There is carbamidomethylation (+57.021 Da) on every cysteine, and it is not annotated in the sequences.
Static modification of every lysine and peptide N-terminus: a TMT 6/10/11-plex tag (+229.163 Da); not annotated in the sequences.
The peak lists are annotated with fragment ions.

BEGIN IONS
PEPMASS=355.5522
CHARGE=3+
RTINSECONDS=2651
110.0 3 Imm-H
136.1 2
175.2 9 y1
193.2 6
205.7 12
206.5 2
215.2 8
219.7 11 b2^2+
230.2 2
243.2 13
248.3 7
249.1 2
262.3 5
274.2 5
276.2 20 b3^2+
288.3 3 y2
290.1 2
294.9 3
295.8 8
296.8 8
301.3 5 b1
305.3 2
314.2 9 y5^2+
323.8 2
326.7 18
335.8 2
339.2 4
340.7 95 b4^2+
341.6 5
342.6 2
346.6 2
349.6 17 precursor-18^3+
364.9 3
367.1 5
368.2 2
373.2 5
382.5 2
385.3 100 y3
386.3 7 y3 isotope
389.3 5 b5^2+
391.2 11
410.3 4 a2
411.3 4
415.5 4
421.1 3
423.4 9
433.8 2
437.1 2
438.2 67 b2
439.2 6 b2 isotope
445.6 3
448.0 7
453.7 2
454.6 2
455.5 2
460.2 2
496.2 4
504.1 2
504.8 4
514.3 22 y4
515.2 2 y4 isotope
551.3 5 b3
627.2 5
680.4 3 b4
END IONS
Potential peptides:
- AHLEPIR (confidence 0.90)
- AHLEPLR (confidence 0.10)
Mods: only the fixed ones
Elemental formula: C45[13C]4H82N13[15N]O12
Calculated monoisotopic mass: 1063.6341 Da
Intensity explained: 66%
Bonds covered: 6 of 6
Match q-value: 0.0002
Measured neutral mass: 1063.635 Da
Order not shown by the fragments: none

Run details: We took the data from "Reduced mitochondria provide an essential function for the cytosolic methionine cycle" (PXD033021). Organism(s): Paratrimastix pyriformis. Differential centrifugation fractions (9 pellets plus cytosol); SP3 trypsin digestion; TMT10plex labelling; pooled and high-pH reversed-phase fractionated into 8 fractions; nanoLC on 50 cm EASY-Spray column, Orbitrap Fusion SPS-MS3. The sample: material: cells; tmt channels: differential centrifugation subcellular fractions (LOPIT). The sample was digested using trypsin. The peptide ions were fragmented by CID; the mass spectrometer was Orbitrap Fusion. Fragment m/z values are accurate only to about 0.5.